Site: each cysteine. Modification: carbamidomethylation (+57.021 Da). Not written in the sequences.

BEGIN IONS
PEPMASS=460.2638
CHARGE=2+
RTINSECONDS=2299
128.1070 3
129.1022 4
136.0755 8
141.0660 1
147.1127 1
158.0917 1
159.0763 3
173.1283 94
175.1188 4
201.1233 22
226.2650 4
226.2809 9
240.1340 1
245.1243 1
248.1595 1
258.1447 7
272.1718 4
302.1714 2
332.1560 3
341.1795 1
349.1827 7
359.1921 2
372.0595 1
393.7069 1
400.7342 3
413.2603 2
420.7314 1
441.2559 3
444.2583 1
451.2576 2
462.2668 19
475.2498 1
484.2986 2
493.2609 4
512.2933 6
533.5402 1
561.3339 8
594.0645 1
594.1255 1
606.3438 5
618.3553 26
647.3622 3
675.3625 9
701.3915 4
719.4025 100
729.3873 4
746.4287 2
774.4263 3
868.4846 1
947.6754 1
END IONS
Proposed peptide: TVTGVLSSR
Confidence: 0.99
Modifications: none
Monoisotopic mass: 918.5134 Da
Explained intensity: 78%
Backbone bonds with an ion: 6 of 8
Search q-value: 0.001
From protein: ABC transporter domain-containing protein (CHLRE_11g467781v5, A0A2K3D802)
Protein's organism: Chlamydomonas reinhardtii
Order not shown by the fragments: T1-V2
Assignments: {"internal TG-H2O": 141.0660, "y(1)-NH3": 158.0917, "internal TG": 159.0763, "a(2)": 173.1283, "y(1)": 175.1188, "b(2)": 201.1233, "internal VTG-H2O": 240.1340, "y(2)-NH3": 245.1243, "internal VTG": 258.1447, "b(3)": 302.1714, "y(3)-NH3": 332.1560, "b(4)-H2O": 341.1795, "y(3)": 349.1827, "b(4)": 359.1921, "y(8)-H2O²⁺": 400.7342, "y(4)-H2O": 444.2583, "precursor-H2O²⁺": 451.2576, "y(4)": 462.2668, "y(5)": 561.3339, "y(6)": 618.3553, "y(7)-H2O": 701.3915, "y(7)": 719.4025}

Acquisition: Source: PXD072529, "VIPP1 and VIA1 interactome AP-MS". Species in the dataset: Synechocystis sp. PCC 6803 and Chlamydomonas reinhardtii. Recorded for this sample: extract: co-immunoprecipitation eluate, in-gel trypsin digest. Proteins were digested with trypsin. Precursor fragmentation: HCD.